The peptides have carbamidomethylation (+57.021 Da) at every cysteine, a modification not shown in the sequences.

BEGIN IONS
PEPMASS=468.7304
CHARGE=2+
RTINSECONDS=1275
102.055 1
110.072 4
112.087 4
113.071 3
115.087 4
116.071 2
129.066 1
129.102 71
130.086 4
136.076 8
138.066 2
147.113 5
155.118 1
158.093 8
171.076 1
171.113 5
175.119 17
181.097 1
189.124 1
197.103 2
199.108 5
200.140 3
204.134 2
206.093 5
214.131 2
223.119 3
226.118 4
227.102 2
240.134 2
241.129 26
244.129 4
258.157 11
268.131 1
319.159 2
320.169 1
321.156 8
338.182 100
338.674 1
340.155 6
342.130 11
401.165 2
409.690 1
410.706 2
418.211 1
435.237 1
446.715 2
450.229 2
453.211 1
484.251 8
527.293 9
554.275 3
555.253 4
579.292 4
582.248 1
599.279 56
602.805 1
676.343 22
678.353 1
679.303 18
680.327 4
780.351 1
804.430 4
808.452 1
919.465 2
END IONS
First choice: TRPEDYR (99%)
Formula: C39H61N13O14
Monoisotopic mass: 935.4461 Da
Intensity explained: 59%
Backbone bonds with an ion: 6 of 6
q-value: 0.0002
Protein's organism: Homo sapiens
Order not shown by the fragments: none
Peak identities: 175.12 [y1], 338.18 [y2], 453.21 [y3], 582.25 [y4], 679.30 [y5], 340.16 [y5²⁺], 418.21 [y6²⁺], 258.16 [b2], 484.25 [b4], 599.28 [b5], 158.09 [y1-NH3], 320.17 [y2-H2O], 321.16 [y2-NH3], 409.69 [y6-NH3²⁺], 241.13 [b2-NH3], 199.11 [int(PE-CO)], 227.10 [int(PE)], 342.13 [int(PED)], 102.06 [immonium E], 112.09 [immonium R-NH3], 136.08 [immonium Y]

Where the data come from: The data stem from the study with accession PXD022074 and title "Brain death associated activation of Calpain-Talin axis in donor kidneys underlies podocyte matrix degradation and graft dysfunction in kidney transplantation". The origin of the sample is Homo sapiens. The sample: run type: fraction series; material: kidney cortex biopsy, pooled; fraction: gel slice 09. For digestion, trypsin was used. The data come from Q Exactive HF.